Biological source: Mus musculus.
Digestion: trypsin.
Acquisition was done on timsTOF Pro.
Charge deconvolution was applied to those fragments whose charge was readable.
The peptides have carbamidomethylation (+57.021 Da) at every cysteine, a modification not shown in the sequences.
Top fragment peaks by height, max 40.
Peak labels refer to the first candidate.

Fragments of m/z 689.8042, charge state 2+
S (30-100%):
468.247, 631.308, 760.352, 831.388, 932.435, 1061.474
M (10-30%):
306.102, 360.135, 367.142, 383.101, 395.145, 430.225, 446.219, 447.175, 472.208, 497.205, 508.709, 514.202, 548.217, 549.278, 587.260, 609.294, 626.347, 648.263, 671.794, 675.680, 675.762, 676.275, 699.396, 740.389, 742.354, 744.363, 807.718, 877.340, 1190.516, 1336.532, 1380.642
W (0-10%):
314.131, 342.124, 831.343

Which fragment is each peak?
[(468.247, "y4"), (631.308, "y5"), (760.352, "y6"), (831.388, "y7"), (932.435, "y8"), (1061.474, "y9"), (1190.516, "y10"), (447.175, "b4"), (548.217, "b5"), (742.354, "y6-H2O"), (587.260, "y10-NH3++")]

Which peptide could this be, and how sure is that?
STEETAEYSSFK
Estimated confidence: 99%

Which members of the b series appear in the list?
b4 and b5.